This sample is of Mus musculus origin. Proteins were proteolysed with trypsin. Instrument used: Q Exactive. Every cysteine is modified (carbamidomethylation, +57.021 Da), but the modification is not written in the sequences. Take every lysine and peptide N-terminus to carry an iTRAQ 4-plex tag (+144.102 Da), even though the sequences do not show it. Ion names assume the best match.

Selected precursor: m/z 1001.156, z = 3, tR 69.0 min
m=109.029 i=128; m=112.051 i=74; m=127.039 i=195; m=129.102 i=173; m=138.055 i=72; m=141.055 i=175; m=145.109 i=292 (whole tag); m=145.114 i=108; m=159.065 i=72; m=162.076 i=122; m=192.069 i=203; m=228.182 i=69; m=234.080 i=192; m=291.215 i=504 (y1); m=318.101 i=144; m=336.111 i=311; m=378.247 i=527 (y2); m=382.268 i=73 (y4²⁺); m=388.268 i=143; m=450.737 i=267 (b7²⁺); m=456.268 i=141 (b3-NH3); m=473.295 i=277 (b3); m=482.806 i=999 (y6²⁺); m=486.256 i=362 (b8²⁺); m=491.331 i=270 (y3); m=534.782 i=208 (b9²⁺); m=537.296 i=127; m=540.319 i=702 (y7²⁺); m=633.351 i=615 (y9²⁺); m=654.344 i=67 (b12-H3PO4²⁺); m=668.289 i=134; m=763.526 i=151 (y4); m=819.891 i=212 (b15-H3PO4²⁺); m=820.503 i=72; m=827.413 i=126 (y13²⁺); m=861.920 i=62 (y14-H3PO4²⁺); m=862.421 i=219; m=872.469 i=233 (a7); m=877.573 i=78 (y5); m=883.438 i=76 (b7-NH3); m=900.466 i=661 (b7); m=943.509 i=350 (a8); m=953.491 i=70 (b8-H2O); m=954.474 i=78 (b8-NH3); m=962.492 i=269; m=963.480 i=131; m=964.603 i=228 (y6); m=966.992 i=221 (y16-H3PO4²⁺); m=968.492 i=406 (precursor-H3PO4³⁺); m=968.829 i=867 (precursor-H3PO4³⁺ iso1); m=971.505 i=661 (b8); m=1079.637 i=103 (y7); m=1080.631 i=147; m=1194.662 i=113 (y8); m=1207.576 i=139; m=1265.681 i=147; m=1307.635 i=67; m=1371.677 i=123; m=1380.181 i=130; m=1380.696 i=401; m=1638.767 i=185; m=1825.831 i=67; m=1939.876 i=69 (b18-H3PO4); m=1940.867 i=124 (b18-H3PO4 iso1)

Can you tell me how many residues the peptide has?
24 amino acid residues.

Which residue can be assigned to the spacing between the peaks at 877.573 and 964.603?
The gap comes to 87.030. The residue that fits is serine (S), residue mass 87.032.

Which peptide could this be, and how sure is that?
TARPNSEAPLS[+79.9663]GSEDADDSNKLSK (prob. 95%)

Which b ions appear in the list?
b3, b7, b8 and b9.

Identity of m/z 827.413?
Ion: y13²⁺. m/z: 827.413. Corresponds to the last 13 residues (GSEDADDSNKLSK), charge 2+.